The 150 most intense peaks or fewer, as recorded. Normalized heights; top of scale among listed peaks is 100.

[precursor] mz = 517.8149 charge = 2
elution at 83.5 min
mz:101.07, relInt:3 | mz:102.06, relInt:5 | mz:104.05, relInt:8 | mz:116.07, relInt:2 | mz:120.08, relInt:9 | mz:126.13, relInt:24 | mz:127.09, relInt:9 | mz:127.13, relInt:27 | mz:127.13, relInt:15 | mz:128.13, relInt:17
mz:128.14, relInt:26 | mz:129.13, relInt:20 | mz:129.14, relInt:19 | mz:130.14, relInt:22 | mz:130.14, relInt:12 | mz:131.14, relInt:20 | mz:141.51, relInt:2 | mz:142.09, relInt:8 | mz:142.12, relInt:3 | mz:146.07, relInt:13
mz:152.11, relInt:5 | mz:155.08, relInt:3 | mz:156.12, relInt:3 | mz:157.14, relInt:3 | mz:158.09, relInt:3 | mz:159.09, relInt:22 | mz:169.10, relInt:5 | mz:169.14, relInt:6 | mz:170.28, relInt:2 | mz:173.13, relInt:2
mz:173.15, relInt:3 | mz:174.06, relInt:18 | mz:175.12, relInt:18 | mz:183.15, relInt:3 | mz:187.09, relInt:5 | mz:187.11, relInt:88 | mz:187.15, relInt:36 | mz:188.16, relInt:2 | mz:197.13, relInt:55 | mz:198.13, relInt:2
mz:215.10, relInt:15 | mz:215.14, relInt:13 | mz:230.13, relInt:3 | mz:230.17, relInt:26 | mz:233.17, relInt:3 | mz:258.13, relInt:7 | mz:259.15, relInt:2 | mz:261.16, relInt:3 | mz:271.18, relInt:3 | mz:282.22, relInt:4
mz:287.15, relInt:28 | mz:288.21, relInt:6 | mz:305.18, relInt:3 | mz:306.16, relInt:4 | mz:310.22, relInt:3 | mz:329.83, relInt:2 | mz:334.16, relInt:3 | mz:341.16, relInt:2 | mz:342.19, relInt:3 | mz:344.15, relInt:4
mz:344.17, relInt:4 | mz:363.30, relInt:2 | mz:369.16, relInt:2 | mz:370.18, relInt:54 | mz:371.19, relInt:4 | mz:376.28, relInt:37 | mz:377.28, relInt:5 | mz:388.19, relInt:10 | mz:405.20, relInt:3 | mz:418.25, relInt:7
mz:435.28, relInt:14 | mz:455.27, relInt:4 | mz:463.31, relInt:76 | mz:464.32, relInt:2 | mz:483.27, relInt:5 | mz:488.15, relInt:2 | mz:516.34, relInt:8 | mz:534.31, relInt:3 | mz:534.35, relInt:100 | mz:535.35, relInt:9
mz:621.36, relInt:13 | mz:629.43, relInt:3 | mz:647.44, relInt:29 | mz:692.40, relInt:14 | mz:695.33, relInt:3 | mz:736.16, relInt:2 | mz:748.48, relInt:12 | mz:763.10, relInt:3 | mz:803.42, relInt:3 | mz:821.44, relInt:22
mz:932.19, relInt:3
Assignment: (ac)-MLTLASK(tmt)
P(correct): 0.99
Lower-ranked matches: none close
Formula: C43[13C]4H84N9[15N]O13S
Calculated mass: 1033.6045 Da
Precursor mass error: +10.4 ppm
Intensity explained: 66%
Cleavages seen: 6 of 6
Observed mass: 1033.615 Da
Marked peaks: Imm-M = 104.05 | reporter = 126.13 | reporter = 127.13 | reporter = 127.13 | reporter = 128.13 | reporter = 128.14 | reporter = 129.13 | reporter = 129.14 | reporter = 130.14 | reporter = 130.14 | reporter = 131.14 | a(1) = 146.07 | b(1) = 174.06 | internal LT-28 = 187.15 | internal LT-18 = 197.13 | internal LT-18 13C = 198.13 | internal LT = 215.14 | cleaved tag = 230.17 | a(2) = 259.15 | b(2) = 287.15 | b(3)-18 = 370.18 | b(3)-18 13C = 371.19 | y(1) = 376.28 | y(1) 13C = 377.28 | b(3) = 388.19 | y(2) = 463.31 | y(2) 13C = 464.32 | b(4)-18 = 483.27 | y(3)-18 = 516.34 | y(3) = 534.35 | y(3) 13C = 535.35 | y(4)-18 = 629.43 | y(4) = 647.44 | y(5) = 748.48

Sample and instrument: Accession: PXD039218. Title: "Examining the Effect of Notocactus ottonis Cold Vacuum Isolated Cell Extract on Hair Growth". Sample conditions: organism: Mus musculus; material: skin; treatment: vehicle (propylene glycol, ethanol, water); time: 1 week; fraction: 4. Enzymatic digestion was performed using trypsin. Instrument: Q Exactive, HCD.